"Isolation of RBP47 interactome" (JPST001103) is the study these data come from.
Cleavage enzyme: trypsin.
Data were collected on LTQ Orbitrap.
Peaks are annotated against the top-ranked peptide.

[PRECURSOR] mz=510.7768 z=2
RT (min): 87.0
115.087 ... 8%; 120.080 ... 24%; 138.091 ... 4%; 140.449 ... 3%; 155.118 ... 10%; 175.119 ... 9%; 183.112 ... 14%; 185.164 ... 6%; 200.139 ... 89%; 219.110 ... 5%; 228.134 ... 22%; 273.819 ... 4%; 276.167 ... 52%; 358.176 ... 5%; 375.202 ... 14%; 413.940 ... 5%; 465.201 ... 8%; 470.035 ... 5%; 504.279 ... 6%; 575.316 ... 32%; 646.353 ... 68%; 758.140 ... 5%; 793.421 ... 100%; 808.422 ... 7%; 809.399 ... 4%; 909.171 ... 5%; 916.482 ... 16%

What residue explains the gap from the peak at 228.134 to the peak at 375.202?
A residue mass of 147.068, that of phenylalanine (F), matches the observed gap of 147.068.

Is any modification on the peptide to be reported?
No modifications to list.

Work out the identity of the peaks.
{"Imm-F": 120.080, "y1": 175.119, "a2": 200.139, "b2": 228.134, "y2": 276.167, "b3-NH3": 358.176, "b3": 375.202, "y4": 504.279, "y5": 575.316, "y6": 646.353, "y7": 793.421}

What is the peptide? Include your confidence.
NLFAALDTR (near certain, 99%)

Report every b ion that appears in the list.
b2 and b3.